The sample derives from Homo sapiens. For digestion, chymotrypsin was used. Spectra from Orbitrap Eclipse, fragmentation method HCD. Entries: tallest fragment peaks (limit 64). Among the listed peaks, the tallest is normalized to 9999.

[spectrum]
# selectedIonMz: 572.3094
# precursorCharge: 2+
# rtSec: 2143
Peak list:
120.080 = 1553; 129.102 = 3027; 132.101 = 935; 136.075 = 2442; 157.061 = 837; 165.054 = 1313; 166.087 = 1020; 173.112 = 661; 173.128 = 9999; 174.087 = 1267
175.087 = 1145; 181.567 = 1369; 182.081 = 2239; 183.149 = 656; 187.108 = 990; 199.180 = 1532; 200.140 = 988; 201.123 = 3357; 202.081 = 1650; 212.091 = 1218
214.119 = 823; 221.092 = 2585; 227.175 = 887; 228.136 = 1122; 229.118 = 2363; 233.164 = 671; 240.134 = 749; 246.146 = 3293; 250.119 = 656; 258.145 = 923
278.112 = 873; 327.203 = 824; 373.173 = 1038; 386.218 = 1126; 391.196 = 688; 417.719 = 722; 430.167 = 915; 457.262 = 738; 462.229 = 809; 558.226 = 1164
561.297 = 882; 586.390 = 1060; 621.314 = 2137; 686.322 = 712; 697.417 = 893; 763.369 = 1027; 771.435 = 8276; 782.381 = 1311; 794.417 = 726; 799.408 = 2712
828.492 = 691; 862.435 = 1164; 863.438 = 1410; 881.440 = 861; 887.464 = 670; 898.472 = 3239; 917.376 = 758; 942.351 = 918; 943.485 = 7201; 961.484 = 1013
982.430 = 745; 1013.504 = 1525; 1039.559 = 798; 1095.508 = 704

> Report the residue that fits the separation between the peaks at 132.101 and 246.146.
With a residue mass of 114.043, asparagine (N) matches the gap of 114.045.

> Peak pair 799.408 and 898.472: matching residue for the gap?
A difference of 99.064 is observed; it matches valine (V), residue mass 99.068.

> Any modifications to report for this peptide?
No reportable modification.

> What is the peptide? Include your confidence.
- NSNNQKIVNL (prob. 99%)

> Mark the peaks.
246.15	y2
898.47	b8
799.41	b7
229.12	y2-NH3
202.08	b2
782.38	b7-NH3
174.09	a2
558.23	b5
228.14	y2-H2O
586.39	y5
132.10	y1
430.17	b4
697.42	y6-NH3
881.44	b8-NH3
327.20	y3-H2O
686.32	b6
828.49	y7
391.20	b7-H2O++